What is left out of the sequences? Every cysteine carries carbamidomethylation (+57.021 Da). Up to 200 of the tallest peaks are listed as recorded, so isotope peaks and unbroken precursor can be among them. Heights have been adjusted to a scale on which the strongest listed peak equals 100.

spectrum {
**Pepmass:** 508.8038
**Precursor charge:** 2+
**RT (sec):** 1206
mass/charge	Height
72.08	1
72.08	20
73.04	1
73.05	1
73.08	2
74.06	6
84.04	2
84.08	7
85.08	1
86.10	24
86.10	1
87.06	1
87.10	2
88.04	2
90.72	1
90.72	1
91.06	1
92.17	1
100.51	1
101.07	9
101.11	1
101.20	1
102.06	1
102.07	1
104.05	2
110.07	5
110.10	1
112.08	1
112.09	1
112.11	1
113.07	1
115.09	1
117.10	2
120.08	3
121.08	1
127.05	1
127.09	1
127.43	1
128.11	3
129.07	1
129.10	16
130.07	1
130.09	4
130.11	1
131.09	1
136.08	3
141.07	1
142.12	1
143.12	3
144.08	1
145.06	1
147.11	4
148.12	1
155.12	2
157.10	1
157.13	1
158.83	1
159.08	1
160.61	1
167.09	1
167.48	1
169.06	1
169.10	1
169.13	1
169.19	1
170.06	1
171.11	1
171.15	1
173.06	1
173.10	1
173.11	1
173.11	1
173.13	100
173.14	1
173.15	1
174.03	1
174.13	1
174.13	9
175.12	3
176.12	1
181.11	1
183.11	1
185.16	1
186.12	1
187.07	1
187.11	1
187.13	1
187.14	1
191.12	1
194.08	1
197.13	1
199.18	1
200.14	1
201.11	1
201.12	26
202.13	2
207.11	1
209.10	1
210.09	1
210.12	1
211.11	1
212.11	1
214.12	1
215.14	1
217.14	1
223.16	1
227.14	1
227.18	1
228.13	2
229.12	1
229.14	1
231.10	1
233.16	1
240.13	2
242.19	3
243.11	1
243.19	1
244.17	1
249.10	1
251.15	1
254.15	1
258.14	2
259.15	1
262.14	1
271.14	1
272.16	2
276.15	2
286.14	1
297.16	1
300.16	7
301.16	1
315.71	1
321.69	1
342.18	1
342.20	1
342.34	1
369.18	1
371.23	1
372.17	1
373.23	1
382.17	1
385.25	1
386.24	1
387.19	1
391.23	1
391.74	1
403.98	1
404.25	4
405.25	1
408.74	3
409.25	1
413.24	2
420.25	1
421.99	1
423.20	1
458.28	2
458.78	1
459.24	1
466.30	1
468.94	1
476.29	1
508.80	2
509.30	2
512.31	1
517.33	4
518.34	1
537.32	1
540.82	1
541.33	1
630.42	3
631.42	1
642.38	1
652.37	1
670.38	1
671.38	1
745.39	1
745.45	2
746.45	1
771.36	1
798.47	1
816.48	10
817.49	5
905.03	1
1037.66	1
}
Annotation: 147.11 is y1, 276.15 is y2, 404.25 is y3, 517.33 is y4, 630.42 is y5, 315.71 is y5^2, 745.45 is y6, 373.23 is y6^2, 816.48 is y7, 408.74 is y7^2, 458.28 is y8^2, 201.12 is b2, 272.16 is b3, 387.19 is b4, 371.23 is b7^2, 129.10 is y1-H2O, 130.09 is y1-NH3, 258.14 is y2-H2O, 386.24 is y3-H2O, 798.47 is y7-H2O, 183.11 is b2-H2O, 254.15 is b3-H2O, 369.18 is b4-H2O, 74.06 is a1, 173.13 is a2, 244.17 is a3, 508.80 is prec^2, 143.12 is int VA-CO, 159.08 is int AD-CO, 171.11 is int VA, 187.07 is int AD, 199.18 is int IL-CO, 227.18 is int IL, 229.12 is int DI, 242.19 is int LK, 286.14 is int VAD, 300.16 is int ADI, 342.20 is int DIL, 413.24 is int ADIL, 72.08 is immonium V, 84.04 is immonium E-H2O, 84.08 is immonium K-NH3, 86.10 is immonium L/I, 88.04 is immonium D, 101.11 is immonium K, 102.06 is immonium E, 73.08 is immonium V iso1, 85.08 is immonium K-NH3 iso1, 87.10 is immonium L/I iso1, 130.11 is y1-H2O iso1, 131.09 is y1-NH3 iso1, 148.12 is y1 iso1, 202.13 is b2 iso1, 243.19 is int LK iso1, 259.15 is y2-H2O iso1, 301.16 is int ADI iso1, 405.25 is y3 iso1, 409.25 is y7^2 iso1, 458.78 is y8^2 iso1, 509.30 is prec^2 iso1, 518.34 is y4 iso1, 631.42 is y5 iso1, 746.45 is y6 iso1, 817.49 is y7 iso1
Possible sequences:
  TVADILKEK 0.99
Modified residues: none; Calculated mass: 1015.5914 Da; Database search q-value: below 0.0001; Taxon: Aliivibrio salmonicida; Observed mass: 1015.593 Da; Order taken from the database: none

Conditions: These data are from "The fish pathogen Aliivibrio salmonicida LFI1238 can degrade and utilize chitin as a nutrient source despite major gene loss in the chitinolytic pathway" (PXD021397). The sample derives from Aliivibrio salmonicida LFI1238. Recorded for this sample: strain: LFI1238; medium: minimal medium with 1% beta-chitin as sole carbon source; time: mid-exponential phase. The protease here was trypsin. Mass spectrometer: Q Exactive. Fragmentation method: HCD.